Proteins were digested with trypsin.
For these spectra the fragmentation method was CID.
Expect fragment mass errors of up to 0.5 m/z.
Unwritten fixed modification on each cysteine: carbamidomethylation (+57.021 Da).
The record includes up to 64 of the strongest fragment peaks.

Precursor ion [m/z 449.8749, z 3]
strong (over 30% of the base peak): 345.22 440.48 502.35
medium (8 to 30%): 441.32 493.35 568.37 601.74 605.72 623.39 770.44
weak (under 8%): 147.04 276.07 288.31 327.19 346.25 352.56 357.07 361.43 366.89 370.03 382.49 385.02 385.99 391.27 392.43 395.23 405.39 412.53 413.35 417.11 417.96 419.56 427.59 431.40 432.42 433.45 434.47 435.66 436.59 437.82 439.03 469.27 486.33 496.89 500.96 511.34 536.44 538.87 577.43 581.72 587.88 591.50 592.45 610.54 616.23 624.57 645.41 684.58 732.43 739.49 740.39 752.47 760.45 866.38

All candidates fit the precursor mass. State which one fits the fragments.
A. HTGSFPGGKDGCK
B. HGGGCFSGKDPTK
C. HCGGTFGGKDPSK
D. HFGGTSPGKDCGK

B
In terms of matched b and y ions, the counts are 6 for A, 15 for B, 6 for C and 5 for D.

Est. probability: 0.99
Assigned peaks: 147.04 (y1), 345.22 (y3), 645.41 (y6), 732.43 (y7), 440.48 (y8^2), 605.72 (y12^2), 469.27 (b5), 616.23 (b6), 502.35 (b10^2), 601.74 (b12^2), 327.19 (y3-H2O), 568.37 (y11-H2O^2), 493.35 (b10-H2O^2)